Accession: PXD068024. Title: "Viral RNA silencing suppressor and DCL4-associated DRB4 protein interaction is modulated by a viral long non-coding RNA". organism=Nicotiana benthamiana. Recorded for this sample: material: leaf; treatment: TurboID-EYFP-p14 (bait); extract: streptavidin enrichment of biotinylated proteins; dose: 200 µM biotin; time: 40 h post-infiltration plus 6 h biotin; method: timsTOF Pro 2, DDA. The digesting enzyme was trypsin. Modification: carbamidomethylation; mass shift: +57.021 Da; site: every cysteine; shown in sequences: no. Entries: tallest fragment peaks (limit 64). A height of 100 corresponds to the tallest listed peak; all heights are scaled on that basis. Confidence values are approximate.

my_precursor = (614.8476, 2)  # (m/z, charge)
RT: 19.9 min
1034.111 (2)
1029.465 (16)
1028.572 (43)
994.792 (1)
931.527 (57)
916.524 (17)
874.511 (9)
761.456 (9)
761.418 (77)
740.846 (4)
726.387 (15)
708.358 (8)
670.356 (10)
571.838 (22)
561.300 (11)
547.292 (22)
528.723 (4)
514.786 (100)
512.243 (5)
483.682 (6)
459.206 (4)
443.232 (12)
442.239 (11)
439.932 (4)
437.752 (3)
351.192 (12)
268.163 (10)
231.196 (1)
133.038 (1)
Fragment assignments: 437.752 y7++, 514.786 y9++, 547.292 y4, 761.418 y6, 874.511 y7, 931.527 y8, 1028.572 y9
Match: SLPGLTIDEKR (medium, 80%); SLPGITIDEKR (very low, 15%)
Neutral mass: 1227.681 Da